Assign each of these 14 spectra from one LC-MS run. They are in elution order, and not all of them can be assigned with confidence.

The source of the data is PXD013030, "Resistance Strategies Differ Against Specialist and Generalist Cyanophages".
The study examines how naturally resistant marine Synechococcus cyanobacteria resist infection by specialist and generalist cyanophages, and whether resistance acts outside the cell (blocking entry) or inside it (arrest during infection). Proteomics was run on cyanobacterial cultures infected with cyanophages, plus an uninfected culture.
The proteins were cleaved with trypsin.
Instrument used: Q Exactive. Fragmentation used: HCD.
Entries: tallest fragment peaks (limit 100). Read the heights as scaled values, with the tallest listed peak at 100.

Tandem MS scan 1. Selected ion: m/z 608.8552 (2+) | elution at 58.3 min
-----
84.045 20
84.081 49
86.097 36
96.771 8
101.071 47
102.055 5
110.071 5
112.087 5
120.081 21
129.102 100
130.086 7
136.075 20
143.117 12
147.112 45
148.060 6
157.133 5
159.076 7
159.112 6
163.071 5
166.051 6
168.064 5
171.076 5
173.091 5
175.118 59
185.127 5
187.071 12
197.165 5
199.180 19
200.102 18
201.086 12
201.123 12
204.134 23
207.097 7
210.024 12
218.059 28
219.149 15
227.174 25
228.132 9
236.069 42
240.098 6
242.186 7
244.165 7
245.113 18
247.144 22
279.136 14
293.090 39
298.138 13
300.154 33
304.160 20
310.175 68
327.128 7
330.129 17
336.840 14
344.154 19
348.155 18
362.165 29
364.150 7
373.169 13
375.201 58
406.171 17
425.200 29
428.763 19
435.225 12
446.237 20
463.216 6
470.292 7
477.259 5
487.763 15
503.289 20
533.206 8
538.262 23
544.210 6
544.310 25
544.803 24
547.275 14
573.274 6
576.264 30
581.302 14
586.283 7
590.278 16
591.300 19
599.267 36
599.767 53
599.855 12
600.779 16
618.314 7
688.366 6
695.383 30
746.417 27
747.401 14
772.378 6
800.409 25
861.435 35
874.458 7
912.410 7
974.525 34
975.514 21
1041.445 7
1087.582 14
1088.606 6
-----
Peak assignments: 84.05 imm. Q-NH3 | 84.08 imm. K-NH3 | 86.10 imm. L/I | 101.07 imm. Q | 112.09 imm. R-NH3 | 175.12 y1 | 242.19 b2 | 470.29 b4 | 487.76 y8++ | 503.29 y4 | 544.31 y9++ | 618.31 y5 | 746.42 y6 | 861.44 y7 | 974.53 y8 | 1087.58 y9
Candidate: KLIDKDTQVR with an M+1 precursor 90%

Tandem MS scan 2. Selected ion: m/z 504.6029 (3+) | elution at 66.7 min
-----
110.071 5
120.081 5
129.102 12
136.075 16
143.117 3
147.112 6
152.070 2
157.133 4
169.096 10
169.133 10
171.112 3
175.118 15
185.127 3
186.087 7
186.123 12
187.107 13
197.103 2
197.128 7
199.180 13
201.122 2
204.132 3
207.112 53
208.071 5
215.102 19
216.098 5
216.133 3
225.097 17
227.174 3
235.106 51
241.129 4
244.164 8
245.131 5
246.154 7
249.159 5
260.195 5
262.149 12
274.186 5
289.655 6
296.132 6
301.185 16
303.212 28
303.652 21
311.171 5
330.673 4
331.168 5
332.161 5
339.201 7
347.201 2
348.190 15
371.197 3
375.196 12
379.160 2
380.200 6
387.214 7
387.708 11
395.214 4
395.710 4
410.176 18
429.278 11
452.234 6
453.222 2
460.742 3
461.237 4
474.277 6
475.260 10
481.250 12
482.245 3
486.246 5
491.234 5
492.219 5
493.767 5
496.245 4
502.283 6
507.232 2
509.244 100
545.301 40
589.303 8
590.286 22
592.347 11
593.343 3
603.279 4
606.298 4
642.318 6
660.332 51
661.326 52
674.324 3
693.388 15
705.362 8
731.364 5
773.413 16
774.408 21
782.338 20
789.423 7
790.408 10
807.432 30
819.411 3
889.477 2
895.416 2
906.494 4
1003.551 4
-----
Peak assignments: 110.07 imm. H | 136.08 imm. Y | 186.12 y1-H2O | 187.11 y1-NH3 | 197.10 a2 | 204.13 y1 | 225.10 b2 | 296.13 b3 | 301.19 y2 | 303.65 b6++ | 311.17 int(NVP) | 347.20 y5++ | 379.16 int(NTY) | 395.21 y6-H2O++ | 395.71 y6-NH3++ | 410.18 b4 | 429.28 y3 | 481.25 a5 | 491.23 b5-H2O | 492.22 b5-NH3 | 493.77 y8-NH3++ | 502.28 y8++ | 509.24 b5 | 592.35 y4 | 606.30 b6 | 693.39 y5 | 705.36 b7 | 789.42 y6-H2O | 790.41 y6-NH3 | 807.43 y6 | 819.41 b8 | 889.48 y7-NH3 | 906.49 y7 | 1003.55 y8
Candidate: SHANVPVNTYKPK(cam) 50%; alternatively SHANVPVNTYK(cam)PK 25%
The doubt is over which residue is modified.

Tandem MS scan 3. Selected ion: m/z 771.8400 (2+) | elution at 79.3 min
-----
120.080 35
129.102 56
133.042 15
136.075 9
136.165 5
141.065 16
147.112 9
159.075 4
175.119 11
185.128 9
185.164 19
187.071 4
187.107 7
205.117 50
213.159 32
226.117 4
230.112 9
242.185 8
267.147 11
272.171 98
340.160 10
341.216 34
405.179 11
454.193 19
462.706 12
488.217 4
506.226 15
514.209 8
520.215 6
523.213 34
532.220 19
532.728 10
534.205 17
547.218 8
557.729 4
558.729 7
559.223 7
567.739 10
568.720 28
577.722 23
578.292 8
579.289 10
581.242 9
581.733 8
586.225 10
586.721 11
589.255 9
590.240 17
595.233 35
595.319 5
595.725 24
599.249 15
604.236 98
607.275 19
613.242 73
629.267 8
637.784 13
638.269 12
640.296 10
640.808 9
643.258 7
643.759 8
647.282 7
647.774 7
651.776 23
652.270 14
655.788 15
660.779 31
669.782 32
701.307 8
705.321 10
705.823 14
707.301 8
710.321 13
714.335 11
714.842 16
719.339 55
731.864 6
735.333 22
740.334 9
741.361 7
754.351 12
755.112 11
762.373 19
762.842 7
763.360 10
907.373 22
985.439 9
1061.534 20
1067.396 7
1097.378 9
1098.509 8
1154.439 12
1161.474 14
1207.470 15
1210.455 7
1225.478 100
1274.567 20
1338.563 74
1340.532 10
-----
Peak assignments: 133.04 imm. C(cam) | 141.07 int(SA-H2O) | 159.08 int(SA) | 185.13 int(AL) | 185.16 int(LV-CO) | 187.11 y2-H2O | 205.12 y2 | 213.16 int(LV) | 230.11 int(TQ) | 405.18 b3 | 454.19 b8++ | 488.22 b4-H2O | 506.23 b4 | 534.21 b9++ | 568.72 b10-H2O++ | 577.72 b10++ | 589.26 b5-H2O | 590.24 b5-NH3 | 604.24 b11-H2O++ | 607.28 b5 | 613.24 b11++ | 660.78 b12-H2O++ | 669.78 b12++ | 710.32 b13-H2O++ | 735.33 b6 | 762.84 prec-H2O++ | 907.37 b8 | 1067.40 b9 | 1154.44 b10 | 1161.47 b11-CH4SO | 1207.47 b11-H2O | 1225.48 b11 | 1274.57 b12-CH4SO | 1338.56 b12
Candidate: KM(ox)ETTQGDC(cam)SALVS 99%

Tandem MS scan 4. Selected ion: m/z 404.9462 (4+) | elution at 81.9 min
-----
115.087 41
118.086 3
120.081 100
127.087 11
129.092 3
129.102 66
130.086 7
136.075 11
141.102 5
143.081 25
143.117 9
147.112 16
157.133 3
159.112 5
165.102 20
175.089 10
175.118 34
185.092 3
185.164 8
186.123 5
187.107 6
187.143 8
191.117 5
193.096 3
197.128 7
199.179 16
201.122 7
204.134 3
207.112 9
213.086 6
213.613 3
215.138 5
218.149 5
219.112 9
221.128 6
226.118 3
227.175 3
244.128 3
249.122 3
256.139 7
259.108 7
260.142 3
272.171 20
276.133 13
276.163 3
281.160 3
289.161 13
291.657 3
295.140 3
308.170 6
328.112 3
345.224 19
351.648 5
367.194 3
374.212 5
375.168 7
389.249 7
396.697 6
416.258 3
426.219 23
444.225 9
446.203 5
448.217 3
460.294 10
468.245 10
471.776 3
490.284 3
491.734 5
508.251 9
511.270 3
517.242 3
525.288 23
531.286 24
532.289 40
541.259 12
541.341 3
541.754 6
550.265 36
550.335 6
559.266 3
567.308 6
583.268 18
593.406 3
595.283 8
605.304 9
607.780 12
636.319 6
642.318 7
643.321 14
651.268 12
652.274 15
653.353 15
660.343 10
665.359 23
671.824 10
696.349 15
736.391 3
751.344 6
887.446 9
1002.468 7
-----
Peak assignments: 115.09 a2 | 120.08 imm. F | 143.08 b2 | 175.12 y1 | 193.10 b4-NH3++ | 213.61 y3++ | 289.16 y2 | 328.11 int(DPD) | 375.17 int(MKD) | 426.22 y3 | 444.23 y7++ | 446.20 int(AMKD) | 448.22 y11+++ | 517.24 b5 | 525.29 y4 | 541.26 y9-H2O++ | 541.75 y9-NH3++ | 550.27 y9++ | 607.78 y10++ | 636.32 y5-NH3 | 671.82 y11++ | 887.45 y7 | 1002.47 y8
Candidate: AAMKDPDSFQVHNR with an M+1 precursor 99%

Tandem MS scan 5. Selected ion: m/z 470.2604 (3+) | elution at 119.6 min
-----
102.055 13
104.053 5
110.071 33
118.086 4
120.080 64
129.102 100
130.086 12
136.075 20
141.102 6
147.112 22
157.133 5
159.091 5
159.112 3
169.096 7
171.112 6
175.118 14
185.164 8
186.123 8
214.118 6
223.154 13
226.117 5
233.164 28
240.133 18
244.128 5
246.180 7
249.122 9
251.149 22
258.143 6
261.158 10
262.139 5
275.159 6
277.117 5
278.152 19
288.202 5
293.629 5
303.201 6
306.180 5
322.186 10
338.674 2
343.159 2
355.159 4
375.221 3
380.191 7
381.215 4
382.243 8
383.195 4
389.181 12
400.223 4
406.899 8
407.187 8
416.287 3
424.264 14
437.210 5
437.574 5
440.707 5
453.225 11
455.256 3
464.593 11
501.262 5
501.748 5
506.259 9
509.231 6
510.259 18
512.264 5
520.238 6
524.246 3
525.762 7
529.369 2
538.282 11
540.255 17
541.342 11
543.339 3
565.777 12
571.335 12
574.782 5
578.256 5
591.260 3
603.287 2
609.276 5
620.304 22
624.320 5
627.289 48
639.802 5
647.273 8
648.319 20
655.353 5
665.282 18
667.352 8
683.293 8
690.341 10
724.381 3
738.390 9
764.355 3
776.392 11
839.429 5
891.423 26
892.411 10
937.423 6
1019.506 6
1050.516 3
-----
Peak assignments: 102.06 imm. E | 110.07 imm. H | 118.09 y1 | 223.15 a2 | 251.15 b2 | 303.20 y2 | 322.19 b3 | 338.67 b6-H2O++ | 383.20 b7++ | 416.29 y3 | 437.21 b4 | 440.71 b8++ | 529.37 y4
Candidate: HLADKEADILK(cam)V 30%

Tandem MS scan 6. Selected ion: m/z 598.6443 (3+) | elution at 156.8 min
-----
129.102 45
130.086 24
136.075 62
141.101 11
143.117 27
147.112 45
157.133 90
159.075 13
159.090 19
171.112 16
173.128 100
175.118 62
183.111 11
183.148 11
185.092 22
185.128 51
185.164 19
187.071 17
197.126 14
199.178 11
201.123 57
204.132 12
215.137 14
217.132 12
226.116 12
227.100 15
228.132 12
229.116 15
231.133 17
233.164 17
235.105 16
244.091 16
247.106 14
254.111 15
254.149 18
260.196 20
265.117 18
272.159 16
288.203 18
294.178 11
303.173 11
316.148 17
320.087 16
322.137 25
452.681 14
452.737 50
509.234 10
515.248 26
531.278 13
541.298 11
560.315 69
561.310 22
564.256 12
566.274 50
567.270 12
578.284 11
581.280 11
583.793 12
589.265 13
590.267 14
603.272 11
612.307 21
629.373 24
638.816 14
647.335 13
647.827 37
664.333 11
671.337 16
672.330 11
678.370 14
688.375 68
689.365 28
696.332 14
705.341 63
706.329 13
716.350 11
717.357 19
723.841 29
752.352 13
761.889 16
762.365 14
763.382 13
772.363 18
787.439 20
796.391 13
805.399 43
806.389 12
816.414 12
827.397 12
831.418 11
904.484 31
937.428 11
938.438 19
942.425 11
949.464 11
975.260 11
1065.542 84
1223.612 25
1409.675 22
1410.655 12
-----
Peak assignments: 136.08 imm. Y | 157.13 a2 | 175.12 y1 | 185.13 b2 | 228.13 int(VAG) | 244.09 int(DAG) | 254.15 b3-H2O | 272.16 b3 | 288.20 y2 | 316.15 int(SID) | 322.14 int(GTY) | 583.79 y10++ | 612.31 y11++ | 647.83 y12++ | 696.33 y13-H2O++ | 705.34 y13++ | 761.89 y14++ | 796.39 y15-H2O++ | 805.40 y15++ | 1065.54 y9 | 1223.61 y11 | 1409.68 y13
Candidate: ALSIDAGTYVAGFSH(ox)LR 65%

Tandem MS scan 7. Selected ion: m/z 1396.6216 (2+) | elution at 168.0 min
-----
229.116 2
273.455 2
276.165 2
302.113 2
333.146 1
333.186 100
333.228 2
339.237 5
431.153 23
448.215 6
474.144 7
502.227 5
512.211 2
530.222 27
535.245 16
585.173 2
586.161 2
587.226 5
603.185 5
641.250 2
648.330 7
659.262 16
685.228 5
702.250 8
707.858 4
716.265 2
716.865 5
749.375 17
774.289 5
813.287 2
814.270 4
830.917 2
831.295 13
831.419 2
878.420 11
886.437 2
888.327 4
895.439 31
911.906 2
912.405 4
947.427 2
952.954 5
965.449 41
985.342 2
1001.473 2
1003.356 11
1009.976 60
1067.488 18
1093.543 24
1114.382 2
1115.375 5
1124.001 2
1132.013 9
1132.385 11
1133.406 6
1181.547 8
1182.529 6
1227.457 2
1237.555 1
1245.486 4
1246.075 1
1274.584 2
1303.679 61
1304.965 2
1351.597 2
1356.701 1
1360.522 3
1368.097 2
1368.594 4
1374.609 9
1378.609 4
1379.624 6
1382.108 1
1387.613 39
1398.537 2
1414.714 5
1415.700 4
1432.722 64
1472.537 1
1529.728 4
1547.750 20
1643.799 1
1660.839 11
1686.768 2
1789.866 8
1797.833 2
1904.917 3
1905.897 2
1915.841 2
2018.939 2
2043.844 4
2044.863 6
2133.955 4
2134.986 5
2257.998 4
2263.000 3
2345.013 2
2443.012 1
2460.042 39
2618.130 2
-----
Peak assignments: 229.12 int(EV) | 276.17 y2 | 302.11 b3 | 333.19 y3 | 339.24 int(PIK) | 431.15 b4 | 448.22 y4 | 474.14 int(EDND) | 502.23 a5 | 512.21 b5-H2O | 530.22 b5 | 535.25 y5 | 641.25 b6-H2O | 648.33 y6 | 659.26 b6 | 707.86 y13-H2O++ | 716.87 y13++ | 749.38 y7 | 774.29 b7 | 830.92 y15++ | 831.42 y15++ M+1 | 878.42 y8 | 886.44 y16-H2O++ | 888.33 b8 | 895.44 y16++ | 947.43 y9-H2O | 952.95 y17++ | 965.45 y9 | 985.34 b9-H2O | 1001.47 y18-NH3++ | 1003.36 b9 | 1009.98 y18++ | 1067.49 y19++ | 1093.54 y10 | 1114.38 b10-H2O | 1115.38 b10-NH3 | 1132.01 y20++ | 1132.39 b10 | 1181.55 y21++ | 1227.46 b11-H2O | 1237.56 y22-NH3++ | 1245.49 b11 | 1246.08 y22++ | 1274.58 y23++ | 1303.68 y12 | 1360.52 b12 | 1387.61 prec-H2O++ | 1414.71 y13-H2O | 1415.70 y13-NH3 | 1432.72 y13 | 1472.54 b13-NH3 | 1529.73 y14-H2O | 1547.75 y14 | 1643.80 y15-NH3 | 1660.84 y15 | 1789.87 y16 | 1904.92 y17 | 2018.94 y18 | 2043.84 b18 | 2044.86 b18 M+1 | 2133.96 y19 | 2258.00 b20 | 2263.00 y20 | 2345.01 b21 | 2443.01 b22-NH3 | 2460.04 b22 | 2618.13 b24
Candidate: FN(-nh3)GEVEDNDELDEPIKSETLSDGTR 70%

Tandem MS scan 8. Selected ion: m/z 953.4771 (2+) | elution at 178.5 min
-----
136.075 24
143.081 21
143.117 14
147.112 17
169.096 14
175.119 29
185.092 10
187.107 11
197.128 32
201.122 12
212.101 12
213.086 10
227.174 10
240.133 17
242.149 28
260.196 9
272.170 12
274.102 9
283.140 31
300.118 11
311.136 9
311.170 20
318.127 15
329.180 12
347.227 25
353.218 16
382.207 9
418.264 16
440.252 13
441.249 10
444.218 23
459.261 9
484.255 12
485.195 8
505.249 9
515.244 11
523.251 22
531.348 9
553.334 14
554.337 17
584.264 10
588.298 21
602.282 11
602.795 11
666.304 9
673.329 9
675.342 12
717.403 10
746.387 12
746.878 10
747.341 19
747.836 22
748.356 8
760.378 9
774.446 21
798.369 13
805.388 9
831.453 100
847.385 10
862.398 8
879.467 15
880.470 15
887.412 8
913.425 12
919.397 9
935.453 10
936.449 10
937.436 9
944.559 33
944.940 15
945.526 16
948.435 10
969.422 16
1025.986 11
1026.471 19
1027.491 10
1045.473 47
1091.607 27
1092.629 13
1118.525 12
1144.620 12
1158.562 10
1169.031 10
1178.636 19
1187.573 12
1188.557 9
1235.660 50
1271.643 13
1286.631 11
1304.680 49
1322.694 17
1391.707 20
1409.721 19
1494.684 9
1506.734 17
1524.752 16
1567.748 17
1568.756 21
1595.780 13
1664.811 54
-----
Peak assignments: none made
Candidate: none found

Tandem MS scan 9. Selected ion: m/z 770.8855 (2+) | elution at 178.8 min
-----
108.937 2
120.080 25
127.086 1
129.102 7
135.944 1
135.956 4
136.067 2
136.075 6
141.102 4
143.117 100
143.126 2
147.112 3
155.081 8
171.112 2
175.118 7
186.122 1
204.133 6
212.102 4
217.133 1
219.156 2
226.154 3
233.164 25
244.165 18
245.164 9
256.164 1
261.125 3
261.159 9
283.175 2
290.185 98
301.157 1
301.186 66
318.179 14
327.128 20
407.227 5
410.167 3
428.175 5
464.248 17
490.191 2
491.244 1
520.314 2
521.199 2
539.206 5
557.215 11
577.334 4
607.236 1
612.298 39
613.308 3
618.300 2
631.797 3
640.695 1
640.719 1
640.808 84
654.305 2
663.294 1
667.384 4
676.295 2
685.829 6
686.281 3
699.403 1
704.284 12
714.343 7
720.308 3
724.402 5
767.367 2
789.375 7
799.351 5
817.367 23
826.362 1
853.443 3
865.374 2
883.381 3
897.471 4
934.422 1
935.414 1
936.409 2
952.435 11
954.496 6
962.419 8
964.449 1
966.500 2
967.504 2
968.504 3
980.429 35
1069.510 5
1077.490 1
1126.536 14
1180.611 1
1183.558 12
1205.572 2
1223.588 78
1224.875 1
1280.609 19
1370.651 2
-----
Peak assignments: none made
Candidate: unidentified

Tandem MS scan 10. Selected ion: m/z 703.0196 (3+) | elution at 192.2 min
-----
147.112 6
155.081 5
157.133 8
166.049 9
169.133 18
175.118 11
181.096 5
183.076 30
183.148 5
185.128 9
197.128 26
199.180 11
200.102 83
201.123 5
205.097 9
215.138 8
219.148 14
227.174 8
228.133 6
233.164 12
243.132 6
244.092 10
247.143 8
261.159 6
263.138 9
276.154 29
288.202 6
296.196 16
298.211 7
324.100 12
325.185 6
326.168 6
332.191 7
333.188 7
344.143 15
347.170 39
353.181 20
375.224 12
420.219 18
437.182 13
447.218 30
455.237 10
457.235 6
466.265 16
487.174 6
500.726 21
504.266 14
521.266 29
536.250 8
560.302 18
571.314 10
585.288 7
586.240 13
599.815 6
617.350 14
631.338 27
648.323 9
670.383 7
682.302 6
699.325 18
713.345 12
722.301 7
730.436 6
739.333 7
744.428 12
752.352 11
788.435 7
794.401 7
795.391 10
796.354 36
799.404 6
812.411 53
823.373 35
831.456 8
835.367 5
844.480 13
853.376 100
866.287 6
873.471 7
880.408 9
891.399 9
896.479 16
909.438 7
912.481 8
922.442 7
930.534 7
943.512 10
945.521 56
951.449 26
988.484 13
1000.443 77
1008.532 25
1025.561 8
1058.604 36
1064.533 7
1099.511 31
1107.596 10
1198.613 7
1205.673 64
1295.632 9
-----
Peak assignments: 175.12 y1 | 199.18 a2 | 227.17 b2 | 296.20 int(VPV) | 325.19 int(QVP) | 333.19 y3 | 420.22 y4 | 487.17 int(DQDQ) | 500.73 y9++ | 521.27 y5 | 585.29 b5 | 648.32 y12++ | 713.35 b6 | 722.30 y6-NH3 | 739.33 y6 | 794.40 b7-H2O | 795.39 b7-NH3 | 796.35 y7 | 812.41 b7 | 835.37 y8-H2O | 853.38 y8 | 988.48 y18-H2O++ | 1000.44 y9 | 1008.53 b9 | 1099.51 y10 | 1107.60 b10 | 1295.63 y12
Candidate: LIDQDQVPVVFGGW(diox)TSASR 90%

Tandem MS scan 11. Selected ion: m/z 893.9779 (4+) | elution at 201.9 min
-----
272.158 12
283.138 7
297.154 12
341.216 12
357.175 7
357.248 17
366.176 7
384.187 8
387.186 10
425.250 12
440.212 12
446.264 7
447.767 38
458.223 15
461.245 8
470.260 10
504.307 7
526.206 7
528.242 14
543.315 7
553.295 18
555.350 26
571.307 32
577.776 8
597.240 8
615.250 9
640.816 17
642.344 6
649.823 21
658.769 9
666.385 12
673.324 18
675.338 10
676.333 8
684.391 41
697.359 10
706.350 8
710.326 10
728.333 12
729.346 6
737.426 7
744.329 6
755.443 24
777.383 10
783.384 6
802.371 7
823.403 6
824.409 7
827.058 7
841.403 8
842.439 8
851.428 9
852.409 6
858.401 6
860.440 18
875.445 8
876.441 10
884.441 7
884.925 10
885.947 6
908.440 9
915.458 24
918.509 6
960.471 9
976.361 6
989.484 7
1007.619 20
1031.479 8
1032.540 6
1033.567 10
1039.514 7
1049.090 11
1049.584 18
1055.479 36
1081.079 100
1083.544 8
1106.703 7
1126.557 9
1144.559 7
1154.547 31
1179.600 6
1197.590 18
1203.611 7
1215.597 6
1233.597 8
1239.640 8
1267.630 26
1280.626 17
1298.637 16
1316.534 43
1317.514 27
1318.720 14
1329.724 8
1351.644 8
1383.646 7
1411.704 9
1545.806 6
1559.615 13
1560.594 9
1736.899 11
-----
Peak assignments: 272.16 b3 | 283.14 int(PAN) | 297.15 int(PAQ) | 357.18 int(GLDA) | 357.25 y3 | 384.19 int(PANT) | 387.19 b4 | 425.25 int(PAQK) | 440.21 b5-H2O | 447.77 y8++ | 458.22 b5 | 504.31 y9++ | 543.32 a6 | 553.30 b6-H2O | 555.35 y5 | 571.31 b6 | 666.39 b7-H2O | 684.39 b7 | 737.43 b8-H2O | 860.44 y16-NH3++ | 915.46 b9 | 1007.62 y9 | 1032.54 y19++ | 1081.08 y20++ | 1083.54 b11 | 1197.59 b12 | 1233.60 b24++ | 1280.63 b13-H2O | 1298.64 b13 | 1411.70 b14 | 1736.90 y16
Candidate: TGLDALIAC(cam)PANTLPAQKPEAEGM(ox)VIPIEPTPLK with an M+1 precursor 95%

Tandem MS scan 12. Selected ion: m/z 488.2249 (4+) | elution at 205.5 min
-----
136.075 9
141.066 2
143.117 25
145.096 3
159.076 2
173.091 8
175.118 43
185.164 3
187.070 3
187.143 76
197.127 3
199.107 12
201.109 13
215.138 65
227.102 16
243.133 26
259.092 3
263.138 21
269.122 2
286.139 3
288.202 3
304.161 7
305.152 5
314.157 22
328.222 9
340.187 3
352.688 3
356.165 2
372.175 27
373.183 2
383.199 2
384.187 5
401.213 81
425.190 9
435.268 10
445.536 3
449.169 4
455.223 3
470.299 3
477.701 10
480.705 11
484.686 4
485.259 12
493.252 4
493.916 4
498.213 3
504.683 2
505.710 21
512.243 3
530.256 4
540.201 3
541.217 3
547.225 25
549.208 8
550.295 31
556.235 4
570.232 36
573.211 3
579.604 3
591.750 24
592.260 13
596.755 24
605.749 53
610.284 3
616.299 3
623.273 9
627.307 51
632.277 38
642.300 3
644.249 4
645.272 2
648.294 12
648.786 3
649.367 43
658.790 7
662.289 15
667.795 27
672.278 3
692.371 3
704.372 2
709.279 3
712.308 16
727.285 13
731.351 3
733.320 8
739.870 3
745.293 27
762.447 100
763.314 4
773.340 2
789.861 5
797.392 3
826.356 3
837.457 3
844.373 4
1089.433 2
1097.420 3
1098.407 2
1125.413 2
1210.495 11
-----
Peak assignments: 175.12 y1 | 199.11 int(PE-CO) | 201.11 y3++ | 215.14 a2 | 227.10 int(PE) | 243.13 b2 | 259.09 int(EE) | 304.16 y2 | 305.15 y5-H2O++ | 314.16 y5++ | 340.19 int(IPE) | 372.18 b3 | 383.20 y3-H2O | 384.19 y3-NH3 | 401.21 y3 | 485.26 b4 | 512.24 y4-H2O | 530.26 y4 | 547.23 y9++ | 596.76 y10++ | 610.28 y5-NH3 | 616.30 b5 | 623.27 y11-H2O++ | 627.31 y5 | 632.28 y11++ | 658.79 y12-H2O++ | 667.80 y12++ | 733.32 y13++ | 789.86 y14++ | 1210.50 b11
Candidate: IEELMAAVDEAIPEPER plus a calcium ion in place of two protons (+37.947 Da), site not determined 90%

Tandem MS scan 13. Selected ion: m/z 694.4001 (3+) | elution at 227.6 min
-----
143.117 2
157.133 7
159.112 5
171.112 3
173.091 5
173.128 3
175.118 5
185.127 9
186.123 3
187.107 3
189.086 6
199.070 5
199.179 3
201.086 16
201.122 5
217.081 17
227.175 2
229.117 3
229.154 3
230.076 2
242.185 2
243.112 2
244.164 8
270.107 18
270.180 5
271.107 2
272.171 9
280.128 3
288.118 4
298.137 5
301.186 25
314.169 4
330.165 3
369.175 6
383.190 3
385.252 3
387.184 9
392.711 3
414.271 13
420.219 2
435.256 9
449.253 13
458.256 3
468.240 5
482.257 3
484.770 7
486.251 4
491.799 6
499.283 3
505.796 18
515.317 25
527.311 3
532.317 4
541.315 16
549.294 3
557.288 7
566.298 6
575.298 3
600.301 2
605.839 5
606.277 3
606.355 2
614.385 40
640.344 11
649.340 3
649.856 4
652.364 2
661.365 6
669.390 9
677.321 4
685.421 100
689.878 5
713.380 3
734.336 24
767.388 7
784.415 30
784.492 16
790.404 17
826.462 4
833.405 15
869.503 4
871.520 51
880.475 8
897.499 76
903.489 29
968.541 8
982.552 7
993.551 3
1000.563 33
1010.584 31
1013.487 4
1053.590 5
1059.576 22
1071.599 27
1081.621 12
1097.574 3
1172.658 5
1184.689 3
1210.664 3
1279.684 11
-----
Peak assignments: 143.12 int(GI-CO) | 157.13 a2 | 159.11 int(SV-CO) | 171.11 int(GI) | 173.09 int(AE-CO) | 173.13 int(VT-CO) | 185.13 b2 | 187.11 int(SV) | 189.09 int(ES-CO) | 199.07 int(ES-H2O) | 199.18 int(IL-CO) | 201.09 int(AE) | 201.12 int(VT) | 217.08 int(ES) | 227.18 int(IL) | 229.12 int(ID) | 244.16 y2 | 270.11 int(AES-H2O) | 270.18 int(VAV) | 288.12 int(AES) | 301.19 y3 | 314.17 b3 | 387.18 int(AESV) | 392.71 b7++ | 414.27 y4 | 449.25 b8++ | 482.26 b4-NH3 | 499.28 b4 | 505.80 b9++ | 515.32 y5 | 541.32 b10++ | 605.84 b11++ | 614.39 y6 | 640.34 b12-H2O++ | 652.36 b6-NH3 | 669.39 b6 | 685.42 y7 | 689.88 b13-H2O++ | 767.39 b7-NH3 | 784.42 b7 | 784.49 y8 | 869.50 a8 | 871.52 y9 | 880.48 b8-NH3 | 897.50 b8 | 982.55 y10-H2O | 993.55 b9-NH3 | 1000.56 y10 | 1010.58 b9 | 1053.59 y11-H2O | 1071.60 y11 | 1081.62 b10 | 1184.69 y12 | 1210.66 b11 | 1279.68 b12-H2O
Candidate: ALEK(cam)GIDILAESVAVTLGPK 65%

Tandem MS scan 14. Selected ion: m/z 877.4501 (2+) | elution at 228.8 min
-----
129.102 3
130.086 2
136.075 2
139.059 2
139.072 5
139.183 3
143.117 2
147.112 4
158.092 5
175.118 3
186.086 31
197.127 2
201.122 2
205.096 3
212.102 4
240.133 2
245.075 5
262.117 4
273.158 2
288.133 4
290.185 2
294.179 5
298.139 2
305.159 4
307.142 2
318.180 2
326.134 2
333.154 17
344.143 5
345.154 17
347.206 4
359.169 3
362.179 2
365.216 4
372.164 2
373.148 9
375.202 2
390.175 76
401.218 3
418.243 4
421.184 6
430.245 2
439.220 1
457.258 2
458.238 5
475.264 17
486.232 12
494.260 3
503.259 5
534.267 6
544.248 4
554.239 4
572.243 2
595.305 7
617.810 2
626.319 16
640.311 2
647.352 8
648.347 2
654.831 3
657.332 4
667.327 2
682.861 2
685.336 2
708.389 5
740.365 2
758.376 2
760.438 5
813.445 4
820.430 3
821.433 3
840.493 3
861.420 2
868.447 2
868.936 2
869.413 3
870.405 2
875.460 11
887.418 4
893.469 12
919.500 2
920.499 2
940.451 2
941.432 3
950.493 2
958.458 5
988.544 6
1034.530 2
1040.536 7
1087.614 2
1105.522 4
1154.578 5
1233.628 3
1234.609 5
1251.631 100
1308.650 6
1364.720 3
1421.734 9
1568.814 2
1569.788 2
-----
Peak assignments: 129.10 y1-H2O | 130.09 y1-NH3 | 147.11 y1 | 158.09 a2 | 186.09 b2 | 205.10 int(GF) | 212.10 int(PN) | 262.12 int(NF) | 294.18 y2 | 305.16 a3 | 318.18 int(FGL) | 333.15 b3 | 347.21 y3-H2O | 359.17 int(PNF) | 362.18 a4 | 365.22 y3 | 372.16 b4-H2O | 375.20 int(GFGL) | 390.18 b4 | 475.26 a5 | 494.26 y4 | 503.26 b5 | 544.25 int(PNFGQ) | 595.31 y5 | 617.81 y11-NH3++ | 626.32 y11++ | 657.33 int(PNFGQL) | 682.86 y12++ | 708.39 y6 | 861.42 b8 | 868.45 prec-H2O++ | 868.94 prec-NH3++ | 875.46 y8-H2O | 893.47 y8 | 1040.54 y9 | 1154.58 y10 | 1233.63 y11-H2O | 1234.61 y11-NH3 | 1251.63 y11 | 1364.72 y12 | 1421.73 y13 | 1568.81 y14
Candidate: (cam)-AGFGLPNFGQLTEAFK 65%